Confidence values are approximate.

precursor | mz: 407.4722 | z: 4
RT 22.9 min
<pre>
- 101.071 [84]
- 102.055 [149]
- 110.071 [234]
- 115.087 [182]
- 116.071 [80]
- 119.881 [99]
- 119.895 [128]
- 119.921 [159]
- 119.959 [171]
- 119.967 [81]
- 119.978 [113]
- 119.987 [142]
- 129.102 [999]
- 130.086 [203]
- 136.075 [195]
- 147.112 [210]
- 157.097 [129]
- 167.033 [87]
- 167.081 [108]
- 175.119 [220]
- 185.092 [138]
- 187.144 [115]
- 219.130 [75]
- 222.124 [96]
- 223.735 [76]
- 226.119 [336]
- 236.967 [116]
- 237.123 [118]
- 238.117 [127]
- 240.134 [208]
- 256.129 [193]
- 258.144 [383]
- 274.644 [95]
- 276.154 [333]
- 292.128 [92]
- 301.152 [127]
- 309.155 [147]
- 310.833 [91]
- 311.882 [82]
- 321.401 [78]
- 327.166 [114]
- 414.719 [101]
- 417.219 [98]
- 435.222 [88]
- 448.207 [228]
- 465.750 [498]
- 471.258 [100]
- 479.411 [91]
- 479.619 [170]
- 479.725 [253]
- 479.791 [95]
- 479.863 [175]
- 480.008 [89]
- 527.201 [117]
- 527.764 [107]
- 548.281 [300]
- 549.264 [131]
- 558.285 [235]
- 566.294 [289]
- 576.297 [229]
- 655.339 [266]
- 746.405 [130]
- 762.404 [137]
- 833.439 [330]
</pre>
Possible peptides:
#1 EKPQTLPSAVKGDEK 99%
Chemical formula: C70H119N19O25
Mass error: -1.7 ppm
Bonds covered: 8 of 14
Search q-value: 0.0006
Protein: Nuclear inhibitor of protein phosphatase 1 (PPP1R8, Q12972)
Neutral mass: 1625.860 Da
Ions assigned: 147.112 = y1; 276.154 = y2; 448.207 = y4; 576.297 = y5; 746.405 = y7; 833.439 = y8; 417.219 = y8 2+; 465.750 = y9 2+; 310.833 = y9 3+; 258.144 = b2; 129.102 = y1-H2O; 130.086 = y1-NH3; 558.285 = y5-H2O; 240.134 = b2-H2O; 566.294 = b5-H2O; 102.055 = a1; 238.117 = PSA-H2O internal; 256.129 = PSA internal; 301.152 = KGD internal; 309.155 = PQT-H2O internal; 327.166 = PQT internal; 101.071 = Q immonium

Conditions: Source species: Homo sapiens. Sample conditions: extract: RIME chromatin immunoprecipitation. Digest: trypsin. Measured on Q Exactive (HCD).